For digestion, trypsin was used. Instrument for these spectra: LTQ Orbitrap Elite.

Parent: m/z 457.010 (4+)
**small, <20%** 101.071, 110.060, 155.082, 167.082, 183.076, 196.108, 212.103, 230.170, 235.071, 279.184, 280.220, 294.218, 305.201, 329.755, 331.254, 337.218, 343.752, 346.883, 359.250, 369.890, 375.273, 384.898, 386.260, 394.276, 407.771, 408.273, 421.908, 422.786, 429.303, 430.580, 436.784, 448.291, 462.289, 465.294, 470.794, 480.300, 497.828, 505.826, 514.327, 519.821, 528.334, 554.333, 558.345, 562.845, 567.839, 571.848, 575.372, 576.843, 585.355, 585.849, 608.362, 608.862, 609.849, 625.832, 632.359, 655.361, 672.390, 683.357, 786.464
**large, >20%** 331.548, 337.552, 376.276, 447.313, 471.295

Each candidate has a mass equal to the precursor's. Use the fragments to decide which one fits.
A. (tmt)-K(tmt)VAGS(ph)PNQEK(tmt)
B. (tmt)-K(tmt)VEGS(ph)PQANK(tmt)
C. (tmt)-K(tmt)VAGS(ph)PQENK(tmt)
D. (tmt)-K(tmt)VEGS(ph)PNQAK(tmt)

It's D: (tmt)-K(tmt)VEGS(ph)PNQAK(tmt).

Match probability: 99%
Ions assigned: 101.071 Imm-Q, 212.103 int. PN, 230.170 intact tag, 294.218 b1²⁺, 343.752 b2²⁺, 359.250 y1-NH3, 376.276 y1, 408.273 b3²⁺, 429.303 y2-H2O, 436.784 b4²⁺, 447.313 y2, 471.295 b5-H3PO4²⁺, 519.821 b6-H3PO4²⁺, 558.345 y3-NH3, 575.372 y3, 576.843 b7-H3PO4²⁺, 625.832 b7²⁺, 672.390 y4-NH3, 786.464 y5